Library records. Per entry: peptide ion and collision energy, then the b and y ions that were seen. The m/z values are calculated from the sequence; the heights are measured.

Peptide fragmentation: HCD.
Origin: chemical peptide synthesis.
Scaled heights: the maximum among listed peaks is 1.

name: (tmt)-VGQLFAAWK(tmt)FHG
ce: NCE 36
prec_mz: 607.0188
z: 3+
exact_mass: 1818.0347
mz: [213.098, 329.239, 359.216, 360.167, 386.260, 452.256, 487.774, 514.319, 523.293, 627.403, 717.424, 730.445, 774.471, 803.979, 845.508, 903.504, 916.545, 974.541, 1045.578]
i: [0.53, 0.14, 0.11, 0.15, 0.14, 0.13, 0.10, 0.56, 0.06, 1.00, 0.26, 0.70, 0.45, 0.42, 0.27, 0.19, 0.26, 0.13, 0.11]
assignment: ["y2", "b1", "y4 2+", "y3", "b2", "y5 2+", "y6 2+", "b3", "y7 2+", "b4", "y4", "b9 2+", "b5", "b10 2+", "b6", "y5", "b7", "y6", "y7"]

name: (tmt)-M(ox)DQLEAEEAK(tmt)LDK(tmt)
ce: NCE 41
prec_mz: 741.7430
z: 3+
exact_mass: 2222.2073
mz: [376.276, 377.206, 481.326, 491.303, 492.233, 516.845, 581.366, 604.387, 620.291, 645.887, 681.406, 733.375, 745.927, 802.469, 862.418, 866.498, 924.012, 961.645, 1032.682, 1161.724, 1290.767, 1361.804, 1490.847]
i: [1.00, 0.03, 0.09, 0.26, 0.05, 0.22, 0.13, 0.29, 0.05, 0.06, 0.15, 0.03, 0.07, 0.08, 0.02, 0.07, 0.07, 0.06, 0.07, 0.04, 0.04, 0.05, 0.04]
assignment: ["y1", "b1", "y4 2+", "y2", "b2", "y5 2+", "y6 2+", "y3", "b3", "y7 2+", "y8 2+", "b4", "y9 2+", "y10 2+", "b5", "y11 2+", "y12 2+", "y4", "y5", "y6", "y7", "y8", "y9"]

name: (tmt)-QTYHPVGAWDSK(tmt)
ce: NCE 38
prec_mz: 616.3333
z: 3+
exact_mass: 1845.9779
mz: [358.229, 376.276, 380.203, 382.711, 428.729, 459.276, 463.308, 478.264, 506.774, 542.293, 544.801, 578.335, 613.330, 622.340, 692.846, 759.399, 764.414, 835.451, 892.473, 991.541, 1088.594]
i: [0.17, 0.22, 0.90, 0.02, 0.13, 0.46, 0.85, 0.11, 0.21, 0.09, 0.10, 0.57, 0.02, 1.00, 0.02, 0.68, 0.32, 0.11, 0.56, 0.09, 0.08]
assignment: ["b1", "y1", "b4 2+", "y4 2+", "b5 2+", "b2", "y2", "b6 2+", "b7 2+", "b8 2+", "y8 2+", "y3", "y9 2+", "b3", "b10 2+", "b4", "y4", "y5", "y6", "y7", "y8"]

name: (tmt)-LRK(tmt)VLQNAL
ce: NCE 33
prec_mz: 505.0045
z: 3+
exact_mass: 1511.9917
mz: [132.102, 203.139, 250.181, 317.182, 343.254, 428.810, 478.344, 534.887, 585.880, 598.916, 655.937, 691.456]
i: [0.61, 0.56, 0.06, 0.03, 0.14, 0.08, 0.11, 0.22, 0.03, 0.36, 1.00, 0.36]
assignment: ["y1", "y2", "b2 2+", "y3", "b1", "b3 2+", "b4 2+", "b5 2+", "y8 2+", "b6 2+", "b7 2+", "b8 2+"]

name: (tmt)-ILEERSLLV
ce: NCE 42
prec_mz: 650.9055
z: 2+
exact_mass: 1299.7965
mz: [118.086, 231.170, 343.254, 344.254, 435.766, 456.338, 479.282, 479.782, 535.824, 585.381, 587.388, 592.366, 714.424, 716.430, 845.473, 958.557]
i: [0.04, 0.40, 0.92, 0.15, 0.57, 0.67, 0.30, 0.06, 0.26, 1.00, 0.31, 0.26, 0.54, 0.69, 0.17, 0.52]
assignment: ["y1", "y2", "b1", "y3", "b5 2+", "b2", "b6 2+", "y8 2+", "b7 2+", "b3", "y5", "b8 2+", "b4", "y6", "y7", "y8"]

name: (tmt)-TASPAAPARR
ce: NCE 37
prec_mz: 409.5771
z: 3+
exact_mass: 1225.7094
mz: [175.119, 250.159, 285.677, 331.218, 369.722, 402.257, 413.237, 448.756, 489.287, 499.310, 570.347, 641.384, 657.377, 728.414, 738.437, 825.469, 896.506]
i: [0.65, 0.20, 0.05, 0.08, 0.12, 0.26, 0.04, 0.04, 1.00, 0.23, 0.06, 0.05, 0.34, 0.06, 0.07, 0.03, 0.03]
assignment: ["y1", "y4 2+", "y5 2+", "b1", "y7 2+", "y3", "y8 2+", "y9 2+", "b3", "y4", "y5", "y6", "b5", "b6", "y7", "y8", "y9"]